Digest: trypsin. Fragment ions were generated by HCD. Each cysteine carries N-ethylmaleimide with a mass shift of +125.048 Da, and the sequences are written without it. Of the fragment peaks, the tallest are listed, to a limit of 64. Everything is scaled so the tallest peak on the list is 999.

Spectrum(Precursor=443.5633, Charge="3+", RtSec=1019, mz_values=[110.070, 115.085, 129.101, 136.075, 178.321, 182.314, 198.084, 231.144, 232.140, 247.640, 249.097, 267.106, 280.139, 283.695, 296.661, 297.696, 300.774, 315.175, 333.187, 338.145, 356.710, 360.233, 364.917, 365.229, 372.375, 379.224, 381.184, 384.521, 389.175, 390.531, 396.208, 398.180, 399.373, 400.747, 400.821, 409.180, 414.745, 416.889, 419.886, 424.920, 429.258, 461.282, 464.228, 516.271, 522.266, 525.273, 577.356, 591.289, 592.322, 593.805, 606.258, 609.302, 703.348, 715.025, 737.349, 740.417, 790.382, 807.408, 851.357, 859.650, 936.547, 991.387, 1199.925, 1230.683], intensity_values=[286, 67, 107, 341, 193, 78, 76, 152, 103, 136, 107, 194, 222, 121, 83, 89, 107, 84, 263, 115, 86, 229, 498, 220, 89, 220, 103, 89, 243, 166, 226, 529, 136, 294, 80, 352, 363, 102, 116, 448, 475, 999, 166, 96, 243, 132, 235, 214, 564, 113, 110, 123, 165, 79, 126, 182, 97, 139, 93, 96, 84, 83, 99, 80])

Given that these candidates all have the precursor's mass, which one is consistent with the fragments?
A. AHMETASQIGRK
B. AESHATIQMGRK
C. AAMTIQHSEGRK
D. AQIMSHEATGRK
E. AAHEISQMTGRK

E, that is, AAHEISQMTGRK. Counting the matched b and y ions gives 1 for A, 1 for B, 2 for C, 3 for D and 13 for E.

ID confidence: confident
Peak assignments: 110.07 immonium H, 115.09 a2, 129.10 y1-H2O, 231.14 y4 2+, 280.14 b3, 296.66 y5 2+, 315.18 internal-TGR, 338.15 internal-AHE, 360.23 y3, 381.18 a4, 409.18 b4, 461.28 y4, 516.27 y9-H2O 2+, 522.27 b5, 525.27 y9 2+, 591.29 b6-H2O, 592.32 y5, 593.81 y10 2+, 609.30 b6, 703.35 y6-NH3, 737.35 b7, 790.38 y7-NH3, 807.41 y7, 851.36 b8-NH3